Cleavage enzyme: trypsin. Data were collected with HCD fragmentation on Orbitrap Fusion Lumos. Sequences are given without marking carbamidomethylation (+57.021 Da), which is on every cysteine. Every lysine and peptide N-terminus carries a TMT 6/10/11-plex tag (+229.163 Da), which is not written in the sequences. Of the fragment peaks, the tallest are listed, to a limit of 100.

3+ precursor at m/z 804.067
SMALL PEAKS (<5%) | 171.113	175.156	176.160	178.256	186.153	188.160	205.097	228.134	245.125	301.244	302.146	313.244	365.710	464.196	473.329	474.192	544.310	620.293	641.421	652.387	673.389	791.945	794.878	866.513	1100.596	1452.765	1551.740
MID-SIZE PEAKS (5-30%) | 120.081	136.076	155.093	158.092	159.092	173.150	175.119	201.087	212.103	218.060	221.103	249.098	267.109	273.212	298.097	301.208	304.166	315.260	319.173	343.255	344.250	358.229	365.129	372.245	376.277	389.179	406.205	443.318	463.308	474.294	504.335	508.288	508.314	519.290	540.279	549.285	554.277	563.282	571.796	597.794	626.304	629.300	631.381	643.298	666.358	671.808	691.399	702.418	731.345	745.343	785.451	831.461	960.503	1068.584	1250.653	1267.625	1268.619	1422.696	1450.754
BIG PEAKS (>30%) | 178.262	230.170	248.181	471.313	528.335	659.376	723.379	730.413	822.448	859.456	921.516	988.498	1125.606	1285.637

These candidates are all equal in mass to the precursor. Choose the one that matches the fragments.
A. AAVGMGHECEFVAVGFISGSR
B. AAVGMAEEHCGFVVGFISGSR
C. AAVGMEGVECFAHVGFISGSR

B

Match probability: 99%
Labelled peaks:
- 120.081: immonium F
- 158.092: y1-NH3
- 171.113: AV internal
- 175.119: y1
- 201.087: AE internal
- 205.097: GF internal
- 218.060: CG internal
- 228.134: AVG internal
- 230.170: cleaved tag
- 245.125: y2-NH3
- 249.098: EH-H2O internal
- 267.109: EH internal
- 273.212: a1
- 298.097: HC internal
- 301.208: b1
- 302.146: y3-NH3
- 304.166: GFV internal
- 319.173: y3
- 344.250: a2
- 365.129: CGF internal
- 372.245: b2
- 389.179: y4-NH3
- 406.205: y4
- 443.318: a3
- 464.196: CGFV internal
- 471.313: b3
- 519.290: y5
- 528.335: b4
- 554.277: b9-H2O 2+
- 563.282: b9 2+
- 631.381: a5
- 643.298: b10 2+
- 659.376: b5
- 666.358: y6
- 671.808: b11 2+
- 702.418: a6
- 723.379: y7
- 730.413: b6
- 745.343: b12 2+
- 794.878: b13 2+
- 822.448: y8
- 831.461: a7
- 859.456: b7
- 921.516: y9
- 960.503: a8
- 988.498: b8
- 1068.584: y10
- 1125.606: y11
- 1267.625: y12-H2O
- 1268.619: y12-NH3
- 1285.637: y12
- 1422.696: y13
- 1551.740: y14